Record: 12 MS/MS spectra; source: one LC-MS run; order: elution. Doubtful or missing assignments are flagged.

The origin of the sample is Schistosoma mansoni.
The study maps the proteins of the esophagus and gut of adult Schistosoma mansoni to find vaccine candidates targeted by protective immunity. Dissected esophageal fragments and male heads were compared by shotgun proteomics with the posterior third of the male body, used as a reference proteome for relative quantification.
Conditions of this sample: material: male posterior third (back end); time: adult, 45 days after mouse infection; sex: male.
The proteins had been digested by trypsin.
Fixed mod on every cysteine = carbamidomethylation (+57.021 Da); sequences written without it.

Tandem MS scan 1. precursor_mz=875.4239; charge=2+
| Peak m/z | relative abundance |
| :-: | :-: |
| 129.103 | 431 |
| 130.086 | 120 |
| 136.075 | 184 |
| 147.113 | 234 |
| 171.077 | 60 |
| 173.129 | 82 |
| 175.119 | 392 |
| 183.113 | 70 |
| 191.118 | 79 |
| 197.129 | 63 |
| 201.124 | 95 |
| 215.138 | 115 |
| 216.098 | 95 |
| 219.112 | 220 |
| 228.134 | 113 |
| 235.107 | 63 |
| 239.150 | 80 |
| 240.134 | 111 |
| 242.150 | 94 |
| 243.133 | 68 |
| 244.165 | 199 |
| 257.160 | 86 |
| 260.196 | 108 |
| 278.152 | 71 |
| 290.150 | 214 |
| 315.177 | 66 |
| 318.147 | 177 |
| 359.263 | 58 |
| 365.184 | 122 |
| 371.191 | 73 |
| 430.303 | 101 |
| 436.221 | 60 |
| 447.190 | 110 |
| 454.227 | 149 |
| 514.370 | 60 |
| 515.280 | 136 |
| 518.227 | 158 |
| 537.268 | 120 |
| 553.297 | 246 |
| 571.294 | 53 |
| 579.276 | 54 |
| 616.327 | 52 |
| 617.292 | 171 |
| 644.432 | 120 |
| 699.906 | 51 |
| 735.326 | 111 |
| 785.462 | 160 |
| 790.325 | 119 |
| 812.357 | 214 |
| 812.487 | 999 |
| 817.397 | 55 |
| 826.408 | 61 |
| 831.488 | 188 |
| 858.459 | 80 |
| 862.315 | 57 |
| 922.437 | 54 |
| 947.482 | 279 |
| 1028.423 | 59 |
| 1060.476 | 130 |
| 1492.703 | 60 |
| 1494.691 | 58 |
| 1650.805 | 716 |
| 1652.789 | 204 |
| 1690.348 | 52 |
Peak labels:
147.113  y1
278.152  y2
365.184  y3
436.221  y4
537.268  y5
1492.703  y14
257.160  b2
129.103  y1-H2O
130.086  y1-NH3
239.150  b2-H2O
240.134  b2-NH3
Assignment: KQLEEAENAAQTASMK at M+1 - 0.50; alternatively KQLEEAEN[+0.9840]AAQTASMK - 0.25; alternatively KQLEEAENAAQ[+0.9840]TASMK - 0.15
The extra dalton could be deamidation or an isotope peak.

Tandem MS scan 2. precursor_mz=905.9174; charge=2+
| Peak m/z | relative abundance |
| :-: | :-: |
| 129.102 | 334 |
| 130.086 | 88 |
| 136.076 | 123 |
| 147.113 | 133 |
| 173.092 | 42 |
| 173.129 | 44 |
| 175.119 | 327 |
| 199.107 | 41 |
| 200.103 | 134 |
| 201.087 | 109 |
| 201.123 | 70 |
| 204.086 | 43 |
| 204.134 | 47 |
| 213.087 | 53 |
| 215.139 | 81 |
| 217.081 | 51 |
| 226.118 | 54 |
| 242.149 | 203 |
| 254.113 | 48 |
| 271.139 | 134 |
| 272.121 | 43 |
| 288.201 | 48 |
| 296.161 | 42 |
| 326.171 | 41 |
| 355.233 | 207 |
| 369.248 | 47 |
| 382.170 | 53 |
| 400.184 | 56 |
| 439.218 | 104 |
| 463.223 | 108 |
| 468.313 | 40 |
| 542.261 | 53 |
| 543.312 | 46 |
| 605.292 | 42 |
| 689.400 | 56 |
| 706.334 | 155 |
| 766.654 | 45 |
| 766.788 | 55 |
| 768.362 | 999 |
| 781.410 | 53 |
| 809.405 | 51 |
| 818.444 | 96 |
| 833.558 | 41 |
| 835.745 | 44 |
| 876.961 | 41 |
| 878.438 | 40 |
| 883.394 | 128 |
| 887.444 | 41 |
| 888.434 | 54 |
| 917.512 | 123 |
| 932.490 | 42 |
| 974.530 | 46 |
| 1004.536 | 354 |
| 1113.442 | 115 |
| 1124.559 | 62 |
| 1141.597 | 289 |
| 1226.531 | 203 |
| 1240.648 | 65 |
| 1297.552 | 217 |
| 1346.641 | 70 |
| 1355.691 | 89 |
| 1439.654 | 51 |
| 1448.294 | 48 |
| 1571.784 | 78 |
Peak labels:
175.119  y1
542.261  y4
768.362  y6
883.394  y7
1113.442  y9
1226.531  y10
1297.552  y11
201.087  b2
272.121  b3
400.184  b4
254.113  b3-H2O
382.170  b4-H2O
173.092  a2
271.139  int(AAQ)
Assignment: EAAQLALDDDPETHER at M+1 - 0.99

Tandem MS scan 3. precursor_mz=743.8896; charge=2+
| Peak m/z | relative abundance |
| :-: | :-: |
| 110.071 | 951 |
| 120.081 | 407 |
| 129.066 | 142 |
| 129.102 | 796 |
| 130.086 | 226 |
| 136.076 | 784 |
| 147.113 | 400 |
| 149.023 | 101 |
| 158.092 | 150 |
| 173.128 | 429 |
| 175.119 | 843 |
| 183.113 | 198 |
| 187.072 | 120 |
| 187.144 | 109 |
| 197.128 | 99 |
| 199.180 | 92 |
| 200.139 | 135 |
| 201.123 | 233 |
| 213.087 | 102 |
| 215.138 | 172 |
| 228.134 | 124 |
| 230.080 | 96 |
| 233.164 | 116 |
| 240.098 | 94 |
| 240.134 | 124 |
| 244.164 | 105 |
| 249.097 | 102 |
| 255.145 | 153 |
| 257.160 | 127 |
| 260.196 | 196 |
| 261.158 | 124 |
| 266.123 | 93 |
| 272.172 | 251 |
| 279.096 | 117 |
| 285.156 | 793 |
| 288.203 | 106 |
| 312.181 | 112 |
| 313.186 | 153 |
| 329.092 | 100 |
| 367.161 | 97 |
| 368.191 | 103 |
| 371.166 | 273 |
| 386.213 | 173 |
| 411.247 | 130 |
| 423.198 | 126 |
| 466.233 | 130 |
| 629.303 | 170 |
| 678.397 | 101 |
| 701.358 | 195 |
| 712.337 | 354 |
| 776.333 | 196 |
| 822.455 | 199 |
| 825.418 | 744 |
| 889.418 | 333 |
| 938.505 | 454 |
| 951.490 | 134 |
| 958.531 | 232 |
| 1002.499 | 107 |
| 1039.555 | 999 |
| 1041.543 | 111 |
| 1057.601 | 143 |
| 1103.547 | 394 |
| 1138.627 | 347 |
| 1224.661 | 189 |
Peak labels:
175.119  y1
272.172  y2
386.213  y3
629.303  y5
776.333  y6
889.418  y7
1002.499  y8
1103.547  y9
285.156  b3
158.092  y1-NH3
255.145  y2-NH3
712.337  y6-CH4SO
825.418  y7-CH4SO
938.505  y8-CH4SO
1039.555  y9-CH4SO
1138.627  y10-CH4SO
129.102  a2
257.160  a3
Assignment: VGQVTIIM[+15.9949]NENPR - 0.99

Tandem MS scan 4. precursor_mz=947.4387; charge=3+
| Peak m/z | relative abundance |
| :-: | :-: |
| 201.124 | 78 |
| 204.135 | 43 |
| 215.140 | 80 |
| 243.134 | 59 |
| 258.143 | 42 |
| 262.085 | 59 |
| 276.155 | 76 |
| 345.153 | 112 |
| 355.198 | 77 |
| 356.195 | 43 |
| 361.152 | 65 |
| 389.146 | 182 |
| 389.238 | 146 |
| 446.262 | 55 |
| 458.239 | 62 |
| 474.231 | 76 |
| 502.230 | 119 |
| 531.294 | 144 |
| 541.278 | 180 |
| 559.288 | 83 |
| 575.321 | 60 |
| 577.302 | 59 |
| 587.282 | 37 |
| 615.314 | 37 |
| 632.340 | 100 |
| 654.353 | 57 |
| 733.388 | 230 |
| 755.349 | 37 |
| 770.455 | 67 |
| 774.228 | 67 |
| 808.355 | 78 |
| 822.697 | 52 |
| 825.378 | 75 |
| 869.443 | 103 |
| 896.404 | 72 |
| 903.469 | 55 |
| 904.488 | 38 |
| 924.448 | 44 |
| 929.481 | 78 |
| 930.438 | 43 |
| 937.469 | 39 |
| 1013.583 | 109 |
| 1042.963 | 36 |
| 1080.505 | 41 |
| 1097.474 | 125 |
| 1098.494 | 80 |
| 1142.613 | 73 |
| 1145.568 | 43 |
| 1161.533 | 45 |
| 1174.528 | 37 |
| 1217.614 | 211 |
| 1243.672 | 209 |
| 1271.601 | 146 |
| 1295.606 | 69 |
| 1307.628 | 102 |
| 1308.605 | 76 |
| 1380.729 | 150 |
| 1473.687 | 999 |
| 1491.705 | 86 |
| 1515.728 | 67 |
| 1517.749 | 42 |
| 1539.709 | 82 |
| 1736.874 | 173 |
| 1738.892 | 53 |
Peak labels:
770.455  y7
1013.583  y10
1142.613  y11
1243.672  y12
1380.729  y13
1736.874  y16
937.469  y17++
1145.568  y21++
262.085  b2
Assignment: TCSSDTISN[+0.9840]HPCVHTEGSVITINGPR - 0.75; alternatively TCSSDTISNHPCVHTEGSVITINGPR at M+1 - 0.10
The extra dalton could be deamidation or an isotope peak.

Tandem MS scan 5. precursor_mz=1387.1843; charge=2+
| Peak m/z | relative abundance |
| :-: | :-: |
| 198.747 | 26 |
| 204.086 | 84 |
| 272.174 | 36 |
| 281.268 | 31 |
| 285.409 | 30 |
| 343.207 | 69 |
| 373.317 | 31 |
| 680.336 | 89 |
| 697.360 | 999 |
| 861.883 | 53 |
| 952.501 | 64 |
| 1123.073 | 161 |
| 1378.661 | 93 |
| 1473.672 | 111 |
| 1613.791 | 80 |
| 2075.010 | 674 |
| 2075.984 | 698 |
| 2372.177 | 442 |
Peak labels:
272.174  y2
343.207  y3
697.360  y6
2372.177  y23
2075.010  b21
680.336  y6-NH3
Assignment: AVNDEGPGEPTRPTAPVTAVDQPEAPR at M+2 - 0.55

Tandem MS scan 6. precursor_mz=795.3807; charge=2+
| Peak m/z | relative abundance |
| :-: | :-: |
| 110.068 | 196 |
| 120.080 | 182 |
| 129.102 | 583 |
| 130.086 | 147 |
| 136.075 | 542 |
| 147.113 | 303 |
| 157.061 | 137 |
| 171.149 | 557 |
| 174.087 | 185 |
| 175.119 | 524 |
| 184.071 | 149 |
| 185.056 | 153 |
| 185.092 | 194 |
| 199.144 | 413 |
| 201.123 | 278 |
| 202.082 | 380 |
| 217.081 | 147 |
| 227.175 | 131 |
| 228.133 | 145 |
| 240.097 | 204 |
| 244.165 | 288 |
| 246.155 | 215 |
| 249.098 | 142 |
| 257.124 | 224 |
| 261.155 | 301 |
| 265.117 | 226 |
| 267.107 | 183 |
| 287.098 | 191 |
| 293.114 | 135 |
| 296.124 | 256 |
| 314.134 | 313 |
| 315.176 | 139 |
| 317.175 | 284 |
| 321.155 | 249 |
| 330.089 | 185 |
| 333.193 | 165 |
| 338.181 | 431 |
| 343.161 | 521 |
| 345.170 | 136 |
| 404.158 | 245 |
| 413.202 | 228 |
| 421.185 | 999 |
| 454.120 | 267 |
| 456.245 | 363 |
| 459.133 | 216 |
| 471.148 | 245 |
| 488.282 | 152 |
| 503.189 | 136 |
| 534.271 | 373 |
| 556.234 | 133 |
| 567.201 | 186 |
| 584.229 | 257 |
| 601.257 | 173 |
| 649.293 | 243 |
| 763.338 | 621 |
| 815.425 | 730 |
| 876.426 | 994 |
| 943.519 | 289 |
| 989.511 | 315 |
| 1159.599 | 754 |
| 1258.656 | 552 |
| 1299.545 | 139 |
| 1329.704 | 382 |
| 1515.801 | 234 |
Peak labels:
147.113  y1
261.155  y2
421.185  y3
534.271  y4
649.293  y5
763.338  y6
876.426  y7
989.511  y8
202.082  b2
601.257  b6
129.102  y1-H2O
130.086  y1-NH3
404.158  y3-NH3
184.071  b2-H2O
185.056  b2-NH3
471.148  b5-NH3
584.229  b6-NH3
174.087  a2
287.098  int(N[+0.9840]GN)
343.161  int(IND)
456.245  int(IIND)
503.189  int(NDIC)
Assignment: NSN[+0.9840]GNLIINDICNK - 0.95

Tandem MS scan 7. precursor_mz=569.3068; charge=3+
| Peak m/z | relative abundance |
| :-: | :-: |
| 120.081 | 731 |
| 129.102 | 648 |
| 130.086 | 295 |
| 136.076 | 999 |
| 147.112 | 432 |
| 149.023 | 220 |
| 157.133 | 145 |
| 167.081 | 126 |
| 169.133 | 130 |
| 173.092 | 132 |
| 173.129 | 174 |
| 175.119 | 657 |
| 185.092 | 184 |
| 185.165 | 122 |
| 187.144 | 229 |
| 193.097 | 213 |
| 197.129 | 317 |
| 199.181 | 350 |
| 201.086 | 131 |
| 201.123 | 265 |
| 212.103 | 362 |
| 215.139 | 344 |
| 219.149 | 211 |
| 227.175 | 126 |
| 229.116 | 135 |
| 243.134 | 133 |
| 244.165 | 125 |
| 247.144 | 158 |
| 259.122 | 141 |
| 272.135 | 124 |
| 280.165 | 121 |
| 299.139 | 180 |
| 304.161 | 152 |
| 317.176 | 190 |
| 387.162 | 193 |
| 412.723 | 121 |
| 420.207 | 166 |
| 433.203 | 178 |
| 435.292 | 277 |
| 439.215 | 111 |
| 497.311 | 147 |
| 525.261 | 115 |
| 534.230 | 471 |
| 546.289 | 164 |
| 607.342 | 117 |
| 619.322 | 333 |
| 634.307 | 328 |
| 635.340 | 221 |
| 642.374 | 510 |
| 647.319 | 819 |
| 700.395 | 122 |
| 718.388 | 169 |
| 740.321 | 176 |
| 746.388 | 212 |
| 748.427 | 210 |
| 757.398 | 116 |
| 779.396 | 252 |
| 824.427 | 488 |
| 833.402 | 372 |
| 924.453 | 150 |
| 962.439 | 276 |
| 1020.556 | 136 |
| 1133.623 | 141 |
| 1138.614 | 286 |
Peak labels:
147.112  y1
420.207  y4
634.307  y6
635.340  b5
748.427  b6
129.102  y1-H2O
130.086  y1-NH3
201.123  y2-NH3
607.342  a5
136.076  imm Y
Assignment: KTEYLLPNIVN[+0.9840]SDAK - 0.60

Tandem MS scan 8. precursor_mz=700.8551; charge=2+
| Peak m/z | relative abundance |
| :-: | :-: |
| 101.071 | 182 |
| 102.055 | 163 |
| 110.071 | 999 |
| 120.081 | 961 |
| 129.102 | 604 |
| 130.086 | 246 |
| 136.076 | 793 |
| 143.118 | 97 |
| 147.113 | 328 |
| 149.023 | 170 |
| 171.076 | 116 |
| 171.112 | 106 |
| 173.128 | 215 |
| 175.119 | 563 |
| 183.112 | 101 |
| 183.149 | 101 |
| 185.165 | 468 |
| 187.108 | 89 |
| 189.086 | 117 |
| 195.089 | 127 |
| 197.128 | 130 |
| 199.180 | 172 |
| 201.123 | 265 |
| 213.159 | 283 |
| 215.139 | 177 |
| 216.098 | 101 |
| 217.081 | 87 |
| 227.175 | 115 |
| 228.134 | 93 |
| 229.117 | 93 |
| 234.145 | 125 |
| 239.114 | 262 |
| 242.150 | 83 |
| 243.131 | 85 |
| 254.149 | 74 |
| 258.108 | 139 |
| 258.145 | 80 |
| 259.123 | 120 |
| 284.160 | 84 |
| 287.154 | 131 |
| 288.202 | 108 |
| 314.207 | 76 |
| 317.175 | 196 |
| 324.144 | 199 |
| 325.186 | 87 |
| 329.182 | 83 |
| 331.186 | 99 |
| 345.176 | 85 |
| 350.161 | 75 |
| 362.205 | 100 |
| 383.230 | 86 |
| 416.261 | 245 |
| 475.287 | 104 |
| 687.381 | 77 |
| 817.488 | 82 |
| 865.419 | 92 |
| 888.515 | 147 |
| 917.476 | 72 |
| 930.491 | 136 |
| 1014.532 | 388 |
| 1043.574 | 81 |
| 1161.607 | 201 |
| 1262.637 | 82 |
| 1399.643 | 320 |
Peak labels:
175.119  y1
288.202  y2
416.261  y4
917.476  y8
1014.532  y9
1161.607  y10
1262.637  y11
239.114  b2
242.150  int(AGL)
110.071  imm H
120.081  imm F
Assignment: HTFPWLSDAGLR at M+1 - 0.99

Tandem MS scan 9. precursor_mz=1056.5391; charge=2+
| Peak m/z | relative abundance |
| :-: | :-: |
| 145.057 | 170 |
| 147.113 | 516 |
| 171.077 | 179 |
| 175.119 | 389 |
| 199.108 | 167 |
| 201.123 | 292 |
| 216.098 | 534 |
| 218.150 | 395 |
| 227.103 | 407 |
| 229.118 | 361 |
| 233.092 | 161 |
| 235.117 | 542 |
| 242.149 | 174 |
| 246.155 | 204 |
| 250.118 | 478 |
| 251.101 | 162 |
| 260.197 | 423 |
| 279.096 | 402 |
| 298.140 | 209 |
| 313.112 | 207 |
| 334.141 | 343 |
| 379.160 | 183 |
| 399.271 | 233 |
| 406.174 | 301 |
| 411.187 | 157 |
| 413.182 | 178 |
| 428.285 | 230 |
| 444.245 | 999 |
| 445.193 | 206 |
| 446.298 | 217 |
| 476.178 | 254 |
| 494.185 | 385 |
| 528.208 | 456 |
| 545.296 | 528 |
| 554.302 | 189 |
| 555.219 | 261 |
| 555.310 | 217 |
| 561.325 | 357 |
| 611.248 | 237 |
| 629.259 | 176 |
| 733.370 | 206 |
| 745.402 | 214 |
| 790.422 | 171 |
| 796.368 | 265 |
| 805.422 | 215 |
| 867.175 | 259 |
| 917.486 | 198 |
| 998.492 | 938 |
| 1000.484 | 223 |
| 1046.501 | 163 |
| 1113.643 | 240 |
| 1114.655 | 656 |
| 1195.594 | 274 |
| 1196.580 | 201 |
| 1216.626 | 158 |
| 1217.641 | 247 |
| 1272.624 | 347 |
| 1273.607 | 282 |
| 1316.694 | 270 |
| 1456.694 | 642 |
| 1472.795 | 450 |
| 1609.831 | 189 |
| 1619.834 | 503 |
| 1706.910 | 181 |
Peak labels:
147.113  y1
260.197  y2
446.298  y4
561.325  y5
733.370  y7
917.486  y9
1216.626  y12
406.174  b3
796.368  b7
428.285  y4-H2O
250.118  a2
Assignment: NYQPHGVVAIDIAGDDSVLK at M+1 - 0.90

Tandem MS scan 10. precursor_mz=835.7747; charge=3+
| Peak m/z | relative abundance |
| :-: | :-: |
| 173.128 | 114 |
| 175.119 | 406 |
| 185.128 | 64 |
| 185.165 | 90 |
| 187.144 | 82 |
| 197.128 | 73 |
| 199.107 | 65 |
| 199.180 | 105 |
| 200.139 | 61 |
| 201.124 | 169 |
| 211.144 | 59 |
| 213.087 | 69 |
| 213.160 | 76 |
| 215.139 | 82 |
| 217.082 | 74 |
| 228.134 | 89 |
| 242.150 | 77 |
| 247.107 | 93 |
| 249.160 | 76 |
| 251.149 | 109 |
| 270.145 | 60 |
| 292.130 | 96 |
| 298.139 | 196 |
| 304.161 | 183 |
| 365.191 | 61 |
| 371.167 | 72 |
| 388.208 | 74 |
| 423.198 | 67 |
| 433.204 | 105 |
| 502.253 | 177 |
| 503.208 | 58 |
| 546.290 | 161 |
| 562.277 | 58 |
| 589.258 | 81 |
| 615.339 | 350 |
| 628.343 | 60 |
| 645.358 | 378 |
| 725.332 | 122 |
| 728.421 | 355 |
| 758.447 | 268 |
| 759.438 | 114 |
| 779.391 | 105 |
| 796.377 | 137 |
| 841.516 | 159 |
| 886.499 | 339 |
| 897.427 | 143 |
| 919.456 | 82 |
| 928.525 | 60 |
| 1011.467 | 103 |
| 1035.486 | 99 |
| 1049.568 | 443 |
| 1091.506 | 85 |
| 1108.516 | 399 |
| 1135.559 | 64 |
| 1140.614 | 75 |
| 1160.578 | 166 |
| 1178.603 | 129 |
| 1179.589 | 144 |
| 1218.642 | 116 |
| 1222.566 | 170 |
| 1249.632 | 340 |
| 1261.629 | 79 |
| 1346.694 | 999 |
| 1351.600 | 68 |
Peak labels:
175.119  y1
304.161  y2
433.204  y3
546.290  y4
645.358  y5
758.447  y6
886.499  y7
1049.568  y8
1178.603  y9
1249.632  y10
1346.694  y11
251.149  b2
388.208  b3
502.253  b4
615.339  b5
728.421  b6
841.516  b7
928.525  b8
628.343  b11++
1160.578  y9-H2O
1140.614  b10-H2O
173.128  int(LS-CO)
185.165  int(IV-CO)
199.107  int(TP)
200.139  int(NI-CO)
201.124  int(LS)
213.160  int(IV)
217.082  int(SE)
228.134  int(NI)
242.150  int(QI)
270.145  int(TPA)
292.130  int(YQ)
298.139  int(PAE)
365.191  int(HNI)
589.258  int(PAEYQ)
Assignment: IHHNILLSETPAEYQIVIEER at M+1 - 0.99

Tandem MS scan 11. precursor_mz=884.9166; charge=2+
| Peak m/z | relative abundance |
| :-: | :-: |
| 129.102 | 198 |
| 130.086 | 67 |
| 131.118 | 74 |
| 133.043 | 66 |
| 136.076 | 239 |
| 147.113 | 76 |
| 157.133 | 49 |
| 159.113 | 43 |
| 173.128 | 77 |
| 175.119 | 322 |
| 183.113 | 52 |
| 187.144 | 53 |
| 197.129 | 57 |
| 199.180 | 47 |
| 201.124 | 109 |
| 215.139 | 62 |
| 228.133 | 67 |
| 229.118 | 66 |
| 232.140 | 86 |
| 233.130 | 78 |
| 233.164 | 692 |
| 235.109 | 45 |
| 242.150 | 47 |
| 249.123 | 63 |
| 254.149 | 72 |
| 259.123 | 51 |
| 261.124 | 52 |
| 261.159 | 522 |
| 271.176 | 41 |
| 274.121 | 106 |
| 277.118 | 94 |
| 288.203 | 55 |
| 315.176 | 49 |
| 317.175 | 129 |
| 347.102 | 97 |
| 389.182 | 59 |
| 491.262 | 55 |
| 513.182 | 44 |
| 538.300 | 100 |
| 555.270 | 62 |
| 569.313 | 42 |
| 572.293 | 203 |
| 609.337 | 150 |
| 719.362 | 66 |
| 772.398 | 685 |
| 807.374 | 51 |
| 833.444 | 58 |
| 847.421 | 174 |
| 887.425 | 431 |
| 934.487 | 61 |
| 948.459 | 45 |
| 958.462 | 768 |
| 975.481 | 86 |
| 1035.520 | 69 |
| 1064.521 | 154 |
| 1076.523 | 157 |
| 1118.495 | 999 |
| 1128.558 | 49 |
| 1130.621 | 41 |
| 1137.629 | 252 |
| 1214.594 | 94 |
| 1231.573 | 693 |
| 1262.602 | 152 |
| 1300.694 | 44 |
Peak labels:
175.119  y1
232.140  y2
572.293  y5
719.362  y6
847.421  y8
975.481  y9
1076.523  y10
1262.602  y11
277.118  b2
555.270  y5-NH3
249.123  a2
Assignment: FETQWTQGAFPGWGR at M+1 - 0.98

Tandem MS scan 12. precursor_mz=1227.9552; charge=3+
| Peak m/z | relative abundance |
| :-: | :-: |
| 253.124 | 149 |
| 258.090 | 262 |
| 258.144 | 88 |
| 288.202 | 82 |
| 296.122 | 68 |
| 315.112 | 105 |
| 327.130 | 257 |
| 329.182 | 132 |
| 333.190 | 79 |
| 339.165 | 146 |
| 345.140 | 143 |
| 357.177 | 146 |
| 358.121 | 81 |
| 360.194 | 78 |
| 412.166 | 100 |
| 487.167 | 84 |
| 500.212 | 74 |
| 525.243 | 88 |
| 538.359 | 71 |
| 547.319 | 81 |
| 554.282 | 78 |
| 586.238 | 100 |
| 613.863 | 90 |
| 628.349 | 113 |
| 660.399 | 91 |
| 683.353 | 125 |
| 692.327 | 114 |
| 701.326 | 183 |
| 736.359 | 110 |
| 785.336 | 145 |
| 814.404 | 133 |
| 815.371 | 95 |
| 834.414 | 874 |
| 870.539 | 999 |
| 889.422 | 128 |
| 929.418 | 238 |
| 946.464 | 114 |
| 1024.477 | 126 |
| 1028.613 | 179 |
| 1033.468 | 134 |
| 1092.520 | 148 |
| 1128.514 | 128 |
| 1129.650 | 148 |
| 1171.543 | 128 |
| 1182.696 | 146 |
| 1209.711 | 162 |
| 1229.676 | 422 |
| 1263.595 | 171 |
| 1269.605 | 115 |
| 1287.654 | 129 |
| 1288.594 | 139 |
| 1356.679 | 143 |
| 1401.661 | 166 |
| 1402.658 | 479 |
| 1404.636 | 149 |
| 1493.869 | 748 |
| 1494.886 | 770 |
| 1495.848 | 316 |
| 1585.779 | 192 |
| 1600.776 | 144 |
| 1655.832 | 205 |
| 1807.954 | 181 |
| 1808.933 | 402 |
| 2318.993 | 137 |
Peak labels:
333.190  y3
547.319  y5
660.399  y6
870.539  y8
1028.613  y10
1129.650  y11
613.863  y12++
1493.869  y15
1807.954  y18
345.140  b3
1401.661  b12
701.326  b12++
1585.779  b14
1171.543  b22++
327.130  b3-H2O
1269.605  b11-NH3
692.327  b12-H2O++
315.112  int(GPC)
357.177  int(PTGT)
412.166  int(GPCP)
538.359  int(PILTL)
683.353  int(PLAYTH)
1402.658  b12 13C
Assignment: NTEKPLAYTHMDIASSNGPCPGIPTGTPILTLASR at M+1 - 0.75; alternatively NTEKPLAYTHMDIASSN[+0.9840]GPCPGIPTGTPILTLASR - 0.15
The extra dalton could be deamidation or an isotope peak.